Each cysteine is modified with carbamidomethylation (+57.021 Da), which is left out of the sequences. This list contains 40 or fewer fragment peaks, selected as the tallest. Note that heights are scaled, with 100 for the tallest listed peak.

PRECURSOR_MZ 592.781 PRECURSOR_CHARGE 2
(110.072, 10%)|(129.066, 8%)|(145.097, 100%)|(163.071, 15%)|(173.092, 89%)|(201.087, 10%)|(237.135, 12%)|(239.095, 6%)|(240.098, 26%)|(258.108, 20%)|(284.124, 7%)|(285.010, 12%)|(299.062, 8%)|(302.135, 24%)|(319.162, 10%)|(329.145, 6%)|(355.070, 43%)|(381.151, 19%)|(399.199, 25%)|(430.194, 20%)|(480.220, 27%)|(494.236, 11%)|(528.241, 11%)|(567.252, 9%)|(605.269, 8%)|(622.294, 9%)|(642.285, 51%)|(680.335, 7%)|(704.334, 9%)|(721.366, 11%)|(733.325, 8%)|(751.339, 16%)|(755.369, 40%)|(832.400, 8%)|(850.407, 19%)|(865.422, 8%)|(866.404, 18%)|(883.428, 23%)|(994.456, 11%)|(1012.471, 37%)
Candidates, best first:
1) TAEQINEHVSG (prob. 99%)
Share of listed intensity explained: 76%; Bond coverage: 7 of 10; From protein: DENN domain-containing protein 2D (DENND2D, Q9H6A0); Protein positions: 367-377; Stretches of unproven order: T1-A2, H8-V9, S10-G11
Peak labels:
163.071  y_2
399.199  y_4
528.241  y_5
642.285  y_6
755.369  y_7
883.428  y_8
1012.471  y_9
173.092  b_2
302.135  b_3
430.194  b_4
865.422  y_8-H2O
866.404  y_8-NH3
994.456  y_9-H2O
284.124  b_3-H2O
145.097  a_2
201.087  int(AE)
237.135  int(HV)
240.098  int(EQ-H2O)
258.108  int(EQ)
329.145  int(AEQ)
381.151  int(NEH)
480.220  int(NEHV)
494.236  int(INEH)
110.072  H immonium

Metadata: In terms of species, the sample is from Homo sapiens. Ion dissociation was performed by HCD.